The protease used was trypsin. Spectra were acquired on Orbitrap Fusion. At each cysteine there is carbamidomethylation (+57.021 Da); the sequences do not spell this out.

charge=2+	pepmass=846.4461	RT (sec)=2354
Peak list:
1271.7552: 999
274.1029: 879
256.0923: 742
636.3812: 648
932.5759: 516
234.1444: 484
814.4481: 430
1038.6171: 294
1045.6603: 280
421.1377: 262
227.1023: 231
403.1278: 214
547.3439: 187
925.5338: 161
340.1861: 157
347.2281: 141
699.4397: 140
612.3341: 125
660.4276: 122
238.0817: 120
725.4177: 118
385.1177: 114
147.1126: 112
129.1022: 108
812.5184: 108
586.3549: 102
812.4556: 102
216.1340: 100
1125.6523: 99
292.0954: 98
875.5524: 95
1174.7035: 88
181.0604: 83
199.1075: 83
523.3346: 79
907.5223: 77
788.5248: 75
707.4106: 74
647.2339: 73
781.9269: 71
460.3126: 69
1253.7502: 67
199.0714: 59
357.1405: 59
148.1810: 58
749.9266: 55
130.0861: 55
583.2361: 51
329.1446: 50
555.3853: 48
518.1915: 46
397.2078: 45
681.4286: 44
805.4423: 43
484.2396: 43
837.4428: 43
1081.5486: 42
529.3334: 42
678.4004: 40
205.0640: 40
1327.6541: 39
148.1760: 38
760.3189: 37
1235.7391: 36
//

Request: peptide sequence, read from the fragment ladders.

Taking the precursor at m/z 846.4461 with its charge of 2+, we get a neutral mass of 1690.878 Da.

y ladder, starting at 19.018 for water plus a proton, read from the C-terminus:
y1 147.1126: +128.0948 = K
y2 234.1444: +87.0318 = S
y3 347.2281: +113.0837 = L/I
y4 460.3126: +113.0845 = L/I
y5 547.3439: +87.0313 = S
y6 660.4276: +113.0837 = L/I
y7 788.5248: +128.0972 = K
y8 875.5524: +87.0276 = S
y9 932.5759: +57.0235 = G
y10 1045.6603: +113.0844 = L/I
y11 1174.7035: +129.0432 = E
y12 1271.7552: +97.0517 = P
How far from the last y ion to MH+? 420.13 = residues left unassigned

b series | from N-terminus | start H+ (1.007):
b? 274.1029: +273.0956 = tentatively C(+57.02) + L/I, or S + W, order unknown
b? 421.1377: +147.0348 = M(+15.99)
b? 518.1915: +97.0538 = P
b? 647.2339: +129.0424 = E
b? 760.3189: +113.0850 = L/I

That gives <gap 273.0956>M(ox)PELGSKLSLLSK; these steps do not settle the rest. I and L are not distinguished.

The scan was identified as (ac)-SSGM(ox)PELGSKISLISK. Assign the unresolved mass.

273.0956 = (ac)-SSG (calculated 273.096)
Whole peptide: calculated 1690.881 Da, measured 1690.878.

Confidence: confident, 99%
Assigned peaks:
| m/z | ion |
|---|---|
| 147.1126 | y1 |
| 234.1444 | y2 |
| 347.2281 | y3 |
| 460.3126 | y4 |
| 547.3439 | y5 |
| 660.4276 | y6 |
| 788.5248 | y7 |
| 875.5524 | y8 |
| 932.5759 | y9 |
| 1045.6603 | y10 |
| 523.3346 | y10 2+ |
| 1174.7035 | y11 |
| 1271.7552 | y12 |
| 636.3812 | y12 2+ |
| 781.9269 | y15 2+ |
| 274.1029 | b3 |
| 421.1377 | b4 |
| 518.1915 | b5 |
| 647.2339 | b6 |
| 760.3189 | b7 |
| 129.1022 | y1-H2O |
| 130.0861 | y1-NH3 |
| 216.1340 | y2-H2O |
| 529.3334 | y5-H2O |
| 1253.7502 | y12-H2O |
| 749.9266 | y15-CH4SO 2+ |
| 199.0714 | b2-H2O |
| 256.0923 | b3-H2O |
| 357.1405 | b4-CH4SO |
| 403.1278 | b4-H2O |
| 583.2361 | b6-CH4SO |
| 1081.5486 | b11-CH4SO |
| 1327.6541 | b13-H2O |
| 814.4481 | precursor-CH4SO 2+ |
| 837.4428 | precursor-H2O 2+ |
| 199.1075 | internal PE-CO |
| 205.0640 | internal GM(ox) |
| 227.1023 | internal PE |
| 292.0954 | internal SGM(ox) |
| 340.1861 | internal PEL |
| 397.2078 | internal PELG |
| 484.2396 | internal PELGS |
| 612.3341 | internal PELGSK |